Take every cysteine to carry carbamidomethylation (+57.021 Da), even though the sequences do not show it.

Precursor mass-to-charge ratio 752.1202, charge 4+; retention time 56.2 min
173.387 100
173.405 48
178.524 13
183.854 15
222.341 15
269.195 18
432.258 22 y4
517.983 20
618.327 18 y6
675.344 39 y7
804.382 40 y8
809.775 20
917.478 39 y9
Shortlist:
1. MVHNGIEYGMMASLAEGLAILEGADIGSR [about even]
Precursor neutral mass: 3004.452 Da

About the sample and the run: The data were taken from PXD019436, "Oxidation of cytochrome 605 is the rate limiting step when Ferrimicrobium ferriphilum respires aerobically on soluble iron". The sample material stems from Ferrimicrobium acidiphilum DSM 19497. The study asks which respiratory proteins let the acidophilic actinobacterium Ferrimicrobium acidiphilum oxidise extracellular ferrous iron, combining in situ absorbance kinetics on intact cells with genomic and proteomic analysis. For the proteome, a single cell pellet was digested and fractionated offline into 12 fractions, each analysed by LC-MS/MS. Sample details: run type: fraction series; strain: DSM 19497; material: cells; fraction: basic reverse phase fraction 04. The proteins had been digested by trypsin. Fragmentation by HCD; spectra measured on Orbitrap Fusion.